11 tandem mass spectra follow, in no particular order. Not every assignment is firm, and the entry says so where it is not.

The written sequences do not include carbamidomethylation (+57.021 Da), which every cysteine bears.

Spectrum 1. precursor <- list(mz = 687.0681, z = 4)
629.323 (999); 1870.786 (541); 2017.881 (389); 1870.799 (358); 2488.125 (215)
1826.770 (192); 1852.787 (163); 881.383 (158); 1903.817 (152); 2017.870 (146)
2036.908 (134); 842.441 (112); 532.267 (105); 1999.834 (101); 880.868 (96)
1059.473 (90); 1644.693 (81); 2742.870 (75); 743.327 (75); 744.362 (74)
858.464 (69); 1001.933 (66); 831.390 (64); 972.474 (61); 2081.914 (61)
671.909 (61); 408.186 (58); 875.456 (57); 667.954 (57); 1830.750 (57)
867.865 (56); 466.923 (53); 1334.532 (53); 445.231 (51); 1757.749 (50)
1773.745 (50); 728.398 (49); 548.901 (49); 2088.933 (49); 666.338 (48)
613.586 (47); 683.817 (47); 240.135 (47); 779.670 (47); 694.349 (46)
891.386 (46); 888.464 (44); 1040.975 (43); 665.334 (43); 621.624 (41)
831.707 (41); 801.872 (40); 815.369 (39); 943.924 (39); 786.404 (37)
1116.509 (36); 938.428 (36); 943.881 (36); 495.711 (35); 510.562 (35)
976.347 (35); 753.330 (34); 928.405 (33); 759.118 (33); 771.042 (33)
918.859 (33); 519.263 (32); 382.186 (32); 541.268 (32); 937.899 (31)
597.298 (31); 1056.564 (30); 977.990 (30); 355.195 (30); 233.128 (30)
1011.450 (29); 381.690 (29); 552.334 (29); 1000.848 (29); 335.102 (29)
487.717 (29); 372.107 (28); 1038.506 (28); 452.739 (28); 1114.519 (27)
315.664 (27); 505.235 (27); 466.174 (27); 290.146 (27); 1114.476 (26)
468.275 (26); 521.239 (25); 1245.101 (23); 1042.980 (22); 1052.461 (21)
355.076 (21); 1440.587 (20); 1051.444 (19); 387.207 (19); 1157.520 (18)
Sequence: EKPYFPIPEDCTFIQNVPLEDR with a calcium ion in place of two protons (+37.947 Da); the site is not settled
ID confidence: probable, 90%
Fragment assignments:
  240.14 b2-H2O
  290.15 y2
  355.20 b3
  381.69 b6++
  532.27 y4
  629.32 y5
  665.33 b5
  728.40 y6
  744.36 b6-H2O
  842.44 y7
  875.46 b7
  1040.98 y17++
  1114.52 y18++
  1644.69 y13
  1757.75 b14-H2O
  1773.75 y14
  1852.79 y15-H2O
  1870.80 y15
  1903.82 b15
  1999.83 b16-H2O
  2017.87 b16
  2488.13 y20

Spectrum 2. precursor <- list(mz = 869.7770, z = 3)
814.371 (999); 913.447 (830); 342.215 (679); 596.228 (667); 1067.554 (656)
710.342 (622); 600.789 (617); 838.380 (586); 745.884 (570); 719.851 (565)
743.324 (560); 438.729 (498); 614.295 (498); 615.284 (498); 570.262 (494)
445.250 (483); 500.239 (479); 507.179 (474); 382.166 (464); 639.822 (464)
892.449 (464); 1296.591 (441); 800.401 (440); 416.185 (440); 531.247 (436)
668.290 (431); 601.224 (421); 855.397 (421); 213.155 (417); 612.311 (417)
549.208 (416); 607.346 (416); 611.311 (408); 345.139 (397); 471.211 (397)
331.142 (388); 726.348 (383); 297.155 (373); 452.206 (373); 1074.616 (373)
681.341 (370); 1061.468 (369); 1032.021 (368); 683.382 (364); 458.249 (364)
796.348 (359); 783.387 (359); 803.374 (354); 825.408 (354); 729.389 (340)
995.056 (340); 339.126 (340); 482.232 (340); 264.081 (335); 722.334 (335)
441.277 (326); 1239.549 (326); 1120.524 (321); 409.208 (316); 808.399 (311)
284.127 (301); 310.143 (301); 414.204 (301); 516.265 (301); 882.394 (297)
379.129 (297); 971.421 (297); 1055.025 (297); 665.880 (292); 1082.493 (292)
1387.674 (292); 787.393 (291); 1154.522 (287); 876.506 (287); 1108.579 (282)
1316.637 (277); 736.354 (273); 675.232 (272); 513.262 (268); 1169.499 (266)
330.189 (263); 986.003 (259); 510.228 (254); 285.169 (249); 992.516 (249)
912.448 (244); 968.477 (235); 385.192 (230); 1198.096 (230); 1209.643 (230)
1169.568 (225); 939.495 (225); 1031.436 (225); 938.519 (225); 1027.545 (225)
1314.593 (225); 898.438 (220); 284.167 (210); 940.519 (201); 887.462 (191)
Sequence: VLGPDSAANLELINTWVAENTN(deam)HK
ID confidence: unlikely, 30%
Lower-ranked matches: VLGPDSAANLELINTWVAEN(deam)TNHK [unlikely, 20%]
These differ only in where the modification sits.
Fragment assignments, taking the likeliest candidate:
  284.17 y2
  345.14 int ENT
  382.17 y3-NH3
  482.23 y4-H2O
  500.24 y4
  600.79 y10++
  614.30 y5
  743.32 y6
  796.35 y7-H2O
  808.40 b9-NH3
  814.37 y7
  825.41 b9
  913.45 y8
  1055.03 y19-NH3++
  1067.55 b11
  1082.49 y9-NH3
  1169.57 y21++
  1198.10 y22++
  1296.59 y11-H2O
  1314.59 y11

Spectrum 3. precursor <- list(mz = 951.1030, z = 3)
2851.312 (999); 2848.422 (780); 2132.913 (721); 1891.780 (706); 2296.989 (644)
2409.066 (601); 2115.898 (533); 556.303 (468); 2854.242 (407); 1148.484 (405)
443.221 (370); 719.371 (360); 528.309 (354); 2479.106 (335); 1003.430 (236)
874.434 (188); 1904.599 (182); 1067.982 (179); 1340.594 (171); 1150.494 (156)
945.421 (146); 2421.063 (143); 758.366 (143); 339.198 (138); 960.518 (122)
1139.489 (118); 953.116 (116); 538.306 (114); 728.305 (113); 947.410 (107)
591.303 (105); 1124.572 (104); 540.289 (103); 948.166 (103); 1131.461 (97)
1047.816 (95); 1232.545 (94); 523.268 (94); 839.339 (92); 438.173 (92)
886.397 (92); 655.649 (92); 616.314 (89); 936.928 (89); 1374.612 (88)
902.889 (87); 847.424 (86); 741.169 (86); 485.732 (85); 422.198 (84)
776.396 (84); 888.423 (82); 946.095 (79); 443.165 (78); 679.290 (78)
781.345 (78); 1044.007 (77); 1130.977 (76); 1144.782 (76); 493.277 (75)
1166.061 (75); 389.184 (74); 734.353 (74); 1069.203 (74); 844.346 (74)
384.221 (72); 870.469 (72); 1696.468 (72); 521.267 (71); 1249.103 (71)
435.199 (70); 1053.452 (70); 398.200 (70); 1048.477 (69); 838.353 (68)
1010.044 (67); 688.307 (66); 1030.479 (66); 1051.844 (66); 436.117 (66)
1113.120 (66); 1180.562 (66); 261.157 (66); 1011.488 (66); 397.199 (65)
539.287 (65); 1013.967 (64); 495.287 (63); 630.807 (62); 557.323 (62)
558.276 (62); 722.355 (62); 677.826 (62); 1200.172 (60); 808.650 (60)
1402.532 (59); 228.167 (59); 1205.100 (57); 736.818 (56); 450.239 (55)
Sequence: ATAQALYQLSEDADNCITMHEN(deam)GAVK
ID confidence: possible, 40%
Fragment assignments:
  384.22 int AQAL
  435.20 y8-NH3++
  443.22 b5
  528.31 a6
  538.31 b6-H2O
  539.29 b6-NH3
  556.30 b6
  679.29 y12-NH3++
  719.37 b7
  736.82 y13-NH3++
  838.35 y15++
  847.42 b8
  886.40 y8
  902.89 y16++
  945.42 p-NH3+++
  960.52 b9
  1139.49 y20-H2O++
  1148.48 y20++
  1374.61 y12
  1891.78 y17
  2115.90 y19-NH3
  2132.91 y19
  2409.07 y21

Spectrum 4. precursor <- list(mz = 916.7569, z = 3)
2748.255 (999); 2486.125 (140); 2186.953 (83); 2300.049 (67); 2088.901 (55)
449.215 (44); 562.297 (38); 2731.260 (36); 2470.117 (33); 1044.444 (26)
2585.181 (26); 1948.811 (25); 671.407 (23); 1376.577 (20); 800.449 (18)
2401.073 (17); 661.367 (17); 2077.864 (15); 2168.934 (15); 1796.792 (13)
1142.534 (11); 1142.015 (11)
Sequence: YVWLVYEQEQPLSCDEPILSNK, carrying a potassium ion in place of a proton (+37.956 Da) at an undetermined site
ID confidence: possible, 40%
Fragment assignments:
  449.22 b3
  562.30 b4
  661.37 b5
  671.41 y6
  800.45 y7
  1044.44 y17++
  1142.02 y19-NH3++
  1376.58 b10
  1948.81 b15
  2077.86 b16
  2168.93 y18-H2O
  2186.95 y18
  2300.05 y19
  2401.07 b19
  2470.12 b20-H2O
  2486.13 y20
  2585.18 y21
  2748.26 p

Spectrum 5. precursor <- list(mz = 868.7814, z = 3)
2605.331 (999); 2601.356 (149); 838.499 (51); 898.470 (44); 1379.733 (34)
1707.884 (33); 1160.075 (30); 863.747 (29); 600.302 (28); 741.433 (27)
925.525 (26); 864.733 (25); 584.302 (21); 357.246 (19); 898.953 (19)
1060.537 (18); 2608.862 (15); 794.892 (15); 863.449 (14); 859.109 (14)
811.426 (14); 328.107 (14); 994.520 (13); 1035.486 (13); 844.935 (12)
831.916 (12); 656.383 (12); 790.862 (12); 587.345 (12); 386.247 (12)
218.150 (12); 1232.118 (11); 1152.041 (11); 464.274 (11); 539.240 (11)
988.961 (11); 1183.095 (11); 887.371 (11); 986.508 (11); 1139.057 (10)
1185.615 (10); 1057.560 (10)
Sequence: ASVDVQPLSPETPVEESPGVDLPLK as its M+1 isotope
ID confidence: likely, 70%
Lower-ranked matches: ASVDVQ(deam)PLSPETPVEESPGVDLPLK [unlikely, 20%]
Either deamidation, or the instrument picked a heavier isotope.
Fragment assignments, taking the likeliest candidate:
  357.25 y3
  600.30 b6
  741.43 y7
  838.50 y8
  844.94 y16-H2O++
  925.53 y9
  994.52 b10
  1057.56 y20-H2O++
  1379.73 y13

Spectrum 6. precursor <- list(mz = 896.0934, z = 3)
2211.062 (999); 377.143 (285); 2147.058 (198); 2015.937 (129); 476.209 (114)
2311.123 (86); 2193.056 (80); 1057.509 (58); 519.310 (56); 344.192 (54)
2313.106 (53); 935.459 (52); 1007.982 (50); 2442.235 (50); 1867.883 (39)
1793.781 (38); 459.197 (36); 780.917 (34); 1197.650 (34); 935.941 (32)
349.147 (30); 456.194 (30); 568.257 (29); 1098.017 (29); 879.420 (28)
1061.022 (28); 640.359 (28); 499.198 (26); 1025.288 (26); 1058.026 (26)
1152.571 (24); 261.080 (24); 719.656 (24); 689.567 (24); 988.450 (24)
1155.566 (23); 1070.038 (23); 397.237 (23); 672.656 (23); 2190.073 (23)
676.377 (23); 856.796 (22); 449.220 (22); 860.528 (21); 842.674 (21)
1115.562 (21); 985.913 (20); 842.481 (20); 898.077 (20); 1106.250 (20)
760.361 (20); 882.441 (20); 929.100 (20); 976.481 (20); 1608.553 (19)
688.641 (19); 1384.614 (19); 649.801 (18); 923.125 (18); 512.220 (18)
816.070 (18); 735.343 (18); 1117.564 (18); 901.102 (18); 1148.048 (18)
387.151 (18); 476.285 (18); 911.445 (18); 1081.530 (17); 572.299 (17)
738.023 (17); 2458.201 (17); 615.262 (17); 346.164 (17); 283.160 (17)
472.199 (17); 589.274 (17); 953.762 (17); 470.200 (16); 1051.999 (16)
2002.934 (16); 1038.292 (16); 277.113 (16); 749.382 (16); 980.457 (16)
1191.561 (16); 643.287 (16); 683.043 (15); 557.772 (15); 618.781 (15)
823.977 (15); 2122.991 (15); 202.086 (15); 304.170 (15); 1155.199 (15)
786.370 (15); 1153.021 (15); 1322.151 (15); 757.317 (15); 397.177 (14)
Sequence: NDFVPVFESSSNSM(ox)TFQIVTGLTK plus a sodium ion in place of a proton (+21.982 Da), site not determined
ID confidence: possible, 40%
Fragment assignments:
  202.09 a2
  349.15 a3
  377.14 b3
  476.21 b4
  519.31 y5
  1007.98 y18++
  1057.51 y19++
  1155.57 y21++
  1867.88 y17
  2147.06 y20-CH4SO
  2193.06 y20-H2O
  2211.06 y20

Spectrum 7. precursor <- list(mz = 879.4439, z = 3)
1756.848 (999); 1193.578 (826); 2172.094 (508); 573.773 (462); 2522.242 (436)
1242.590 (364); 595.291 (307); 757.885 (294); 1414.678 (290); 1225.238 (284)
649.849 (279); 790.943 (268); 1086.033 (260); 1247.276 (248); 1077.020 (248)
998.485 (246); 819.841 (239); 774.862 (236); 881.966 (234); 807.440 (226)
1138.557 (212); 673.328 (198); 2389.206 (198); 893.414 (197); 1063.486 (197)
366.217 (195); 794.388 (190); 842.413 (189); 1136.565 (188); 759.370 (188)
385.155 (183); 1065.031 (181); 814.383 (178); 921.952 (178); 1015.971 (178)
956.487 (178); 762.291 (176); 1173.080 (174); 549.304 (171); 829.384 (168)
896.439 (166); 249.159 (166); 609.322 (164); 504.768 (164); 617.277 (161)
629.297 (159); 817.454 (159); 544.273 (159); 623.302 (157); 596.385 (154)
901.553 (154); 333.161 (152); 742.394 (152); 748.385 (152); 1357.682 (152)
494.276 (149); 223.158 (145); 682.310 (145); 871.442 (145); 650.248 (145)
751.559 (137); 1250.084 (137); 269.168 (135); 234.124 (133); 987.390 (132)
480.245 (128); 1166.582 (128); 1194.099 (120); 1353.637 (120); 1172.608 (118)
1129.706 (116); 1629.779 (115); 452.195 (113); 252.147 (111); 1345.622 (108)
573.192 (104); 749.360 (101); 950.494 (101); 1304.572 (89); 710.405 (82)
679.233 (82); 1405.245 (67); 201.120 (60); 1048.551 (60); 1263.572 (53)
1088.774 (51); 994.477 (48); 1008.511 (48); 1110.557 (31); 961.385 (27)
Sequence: not identified

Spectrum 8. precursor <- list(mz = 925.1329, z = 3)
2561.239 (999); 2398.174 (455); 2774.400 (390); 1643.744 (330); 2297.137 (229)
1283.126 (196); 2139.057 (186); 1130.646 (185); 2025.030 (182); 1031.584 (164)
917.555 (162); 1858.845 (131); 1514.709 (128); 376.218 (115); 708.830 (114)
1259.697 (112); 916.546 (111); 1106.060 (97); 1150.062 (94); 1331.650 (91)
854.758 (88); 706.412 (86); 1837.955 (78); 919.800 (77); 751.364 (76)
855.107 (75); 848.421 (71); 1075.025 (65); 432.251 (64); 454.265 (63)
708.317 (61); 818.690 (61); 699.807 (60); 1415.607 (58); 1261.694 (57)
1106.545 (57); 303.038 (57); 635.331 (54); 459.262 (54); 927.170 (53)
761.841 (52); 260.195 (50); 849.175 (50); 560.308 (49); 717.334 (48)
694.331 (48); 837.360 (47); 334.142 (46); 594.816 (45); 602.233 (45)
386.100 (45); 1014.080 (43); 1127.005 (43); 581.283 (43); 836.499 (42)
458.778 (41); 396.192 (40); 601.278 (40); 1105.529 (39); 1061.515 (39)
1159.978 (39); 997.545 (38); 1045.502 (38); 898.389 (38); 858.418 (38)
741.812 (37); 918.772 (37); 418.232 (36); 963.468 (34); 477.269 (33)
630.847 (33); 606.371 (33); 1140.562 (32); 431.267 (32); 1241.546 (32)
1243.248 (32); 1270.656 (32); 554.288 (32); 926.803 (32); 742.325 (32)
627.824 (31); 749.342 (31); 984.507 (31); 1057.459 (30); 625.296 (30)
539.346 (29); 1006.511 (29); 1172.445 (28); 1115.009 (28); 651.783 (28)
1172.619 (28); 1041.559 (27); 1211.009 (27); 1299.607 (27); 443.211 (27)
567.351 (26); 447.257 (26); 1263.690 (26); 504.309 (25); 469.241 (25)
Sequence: IVYTSADGTEINEVEVDPITTFPLK with a sodium ion in place of a proton (+21.982 Da) (unlocalised)
ID confidence: probable, 90%
Fragment assignments:
  260.20 y2
  376.22 b3
  443.21 int VEVD
  458.78 y8++
  459.26 b4-H2O
  477.27 b4
  504.31 y4
  560.31 int PITTF
  635.33 b6
  706.41 y6
  916.55 y8
  1031.58 y9
  1061.52 y19-NH3++
  1105.53 y20++
  1130.65 y10
  1140.56 y21-NH3++
  1259.70 y11
  1415.61 b13
  1514.71 b14
  1643.74 b15
  2139.06 y19
  2297.14 y21
  2398.17 y22
  2561.24 y23

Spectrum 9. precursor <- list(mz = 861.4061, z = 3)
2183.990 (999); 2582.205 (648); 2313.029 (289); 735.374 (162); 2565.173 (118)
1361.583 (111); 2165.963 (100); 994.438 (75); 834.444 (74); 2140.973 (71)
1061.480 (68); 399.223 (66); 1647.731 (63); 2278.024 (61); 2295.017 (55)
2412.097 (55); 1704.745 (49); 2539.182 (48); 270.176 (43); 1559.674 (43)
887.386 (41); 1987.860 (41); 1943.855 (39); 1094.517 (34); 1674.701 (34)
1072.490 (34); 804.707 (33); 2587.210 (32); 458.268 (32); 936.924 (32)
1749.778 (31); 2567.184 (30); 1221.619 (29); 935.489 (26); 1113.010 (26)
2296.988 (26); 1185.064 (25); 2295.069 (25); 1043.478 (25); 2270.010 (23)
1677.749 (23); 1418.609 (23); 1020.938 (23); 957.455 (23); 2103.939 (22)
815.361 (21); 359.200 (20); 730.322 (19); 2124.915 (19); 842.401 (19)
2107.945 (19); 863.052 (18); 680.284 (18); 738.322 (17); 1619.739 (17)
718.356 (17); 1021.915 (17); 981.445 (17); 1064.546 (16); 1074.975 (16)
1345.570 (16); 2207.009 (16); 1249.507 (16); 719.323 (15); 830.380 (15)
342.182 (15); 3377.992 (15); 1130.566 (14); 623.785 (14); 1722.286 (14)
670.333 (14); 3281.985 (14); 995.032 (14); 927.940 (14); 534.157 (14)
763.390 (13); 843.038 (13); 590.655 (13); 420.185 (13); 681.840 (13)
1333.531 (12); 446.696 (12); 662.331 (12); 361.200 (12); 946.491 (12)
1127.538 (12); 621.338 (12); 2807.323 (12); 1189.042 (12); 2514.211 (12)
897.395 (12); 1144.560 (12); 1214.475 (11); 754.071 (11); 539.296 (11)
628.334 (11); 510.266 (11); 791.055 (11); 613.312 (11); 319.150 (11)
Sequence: GLVEPVDVVDNADGTQTVNYVPSR + a calcium ion in place of two protons (+37.947 Da) (site open)
ID confidence: probable, 90%
Fragment assignments:
  270.18 b3
  342.18 y3-NH3
  359.20 y3
  399.22 b4
  458.27 y4
  621.34 y5
  718.36 y6-NH3
  735.37 y6
  804.71 y22+++
  834.44 y7
  842.40 y23+++
  887.39 y16++
  935.49 y8
  936.92 y17++
  994.44 y18++
  1043.48 b10-H2O
  1061.48 b10
  1221.62 y11
  1361.58 b13
  1418.61 b14
  1647.73 b16
  1674.70 y15
  1943.86 b19-H2O
  1987.86 y18
  2107.95 b20-NH3
  2124.92 b20
  2165.96 y20-H2O
  2183.99 y20
  2207.01 b21-NH3
  2295.02 y21-H2O
  2313.03 y21
  2412.10 y22
  2582.21 p

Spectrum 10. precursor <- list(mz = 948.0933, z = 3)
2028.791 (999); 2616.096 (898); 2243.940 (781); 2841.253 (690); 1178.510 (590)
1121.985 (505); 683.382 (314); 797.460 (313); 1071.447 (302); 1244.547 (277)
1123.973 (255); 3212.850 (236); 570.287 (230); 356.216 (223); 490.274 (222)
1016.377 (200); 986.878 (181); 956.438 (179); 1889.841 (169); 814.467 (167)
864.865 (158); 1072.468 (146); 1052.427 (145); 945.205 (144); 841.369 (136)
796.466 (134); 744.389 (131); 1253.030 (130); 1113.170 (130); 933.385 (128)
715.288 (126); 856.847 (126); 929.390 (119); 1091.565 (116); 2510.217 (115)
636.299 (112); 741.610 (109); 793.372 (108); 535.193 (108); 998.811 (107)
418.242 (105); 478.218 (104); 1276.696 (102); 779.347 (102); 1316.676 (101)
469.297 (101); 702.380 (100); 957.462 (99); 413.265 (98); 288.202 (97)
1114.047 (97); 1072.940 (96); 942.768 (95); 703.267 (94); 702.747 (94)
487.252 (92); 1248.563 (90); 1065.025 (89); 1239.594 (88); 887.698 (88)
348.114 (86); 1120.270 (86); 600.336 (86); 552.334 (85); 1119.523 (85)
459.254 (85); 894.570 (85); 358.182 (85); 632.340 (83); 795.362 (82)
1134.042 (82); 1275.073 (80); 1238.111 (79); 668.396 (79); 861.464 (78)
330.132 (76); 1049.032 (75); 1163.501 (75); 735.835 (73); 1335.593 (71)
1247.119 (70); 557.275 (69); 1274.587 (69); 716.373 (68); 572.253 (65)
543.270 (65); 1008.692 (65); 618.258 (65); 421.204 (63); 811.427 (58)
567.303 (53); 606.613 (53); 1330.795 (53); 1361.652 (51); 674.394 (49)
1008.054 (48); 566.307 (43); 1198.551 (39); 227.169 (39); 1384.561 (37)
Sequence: IIEMITIGDQPFNDYDYCNTELR and a sodium ion in place of a proton (+21.982 Da), position not fixed by the fragments
ID confidence: possible, 40%
Fragment assignments:
  288.20 y2
  356.22 b3
  478.22 y7++
  487.25 b4
  600.34 b5
  632.34 y5
  683.38 b6-H2O
  796.47 b7-H2O
  814.47 b7
  864.87 y13++
  1052.43 y8-H2O
  1071.45 y17++
  1121.99 y18++
  1178.51 y19++
  2028.79 y16
  2616.10 y21

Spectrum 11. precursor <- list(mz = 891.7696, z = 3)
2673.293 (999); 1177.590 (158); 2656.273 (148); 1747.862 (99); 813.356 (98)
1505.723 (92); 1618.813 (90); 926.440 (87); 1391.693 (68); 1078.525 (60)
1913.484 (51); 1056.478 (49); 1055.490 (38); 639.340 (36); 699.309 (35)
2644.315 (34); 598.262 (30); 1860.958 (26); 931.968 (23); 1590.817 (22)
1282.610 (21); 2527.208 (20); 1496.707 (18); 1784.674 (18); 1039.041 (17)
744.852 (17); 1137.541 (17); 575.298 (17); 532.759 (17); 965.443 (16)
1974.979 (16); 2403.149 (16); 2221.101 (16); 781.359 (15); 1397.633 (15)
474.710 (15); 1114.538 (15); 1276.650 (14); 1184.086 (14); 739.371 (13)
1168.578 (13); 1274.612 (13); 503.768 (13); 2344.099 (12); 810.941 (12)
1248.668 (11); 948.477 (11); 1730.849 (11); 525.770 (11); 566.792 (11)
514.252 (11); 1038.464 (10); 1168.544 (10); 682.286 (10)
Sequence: GNVEHKN(deam)GQLVVDNLEINTYQCK
ID confidence: likely, 75%
Lower-ranked matches: GN(deam)VEHKNGQLVVDNLEINTYQCK [unlikely, 10%]
These differ only in where the modification sits.
Fragment assignments, taking the likeliest candidate:
  474.71 b9-NH3++
  598.26 y4
  682.29 y5-NH3
  699.31 y5
  744.85 b14-NH3++
  813.36 y6
  926.44 y7
  965.44 b9
  1038.46 y8-NH3
  1055.49 y8
  1078.53 b10
  1137.54 y19++
  1168.58 y9
  1177.59 b11
  1184.09 b21++
  1248.67 a12
  1276.65 b12
  1282.61 y10
  1391.69 b13
  1397.63 y11
  1496.71 y12
  1505.72 b14
  1590.82 a15
  1618.81 b15
  1730.85 b16-NH3
  1747.86 b16
  1860.96 b17
  1974.98 b18
  2221.10 b20-H2O
  2403.15 y20
  2527.21 b22
  2673.29 p

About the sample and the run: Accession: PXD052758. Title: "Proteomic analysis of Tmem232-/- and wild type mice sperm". Organism(s): Mus musculus. The protease here was trypsin. The instrument used was timsTOF Pro. Processing: isotope clusters collapsed and converted to charge 1; other peaks left as measured.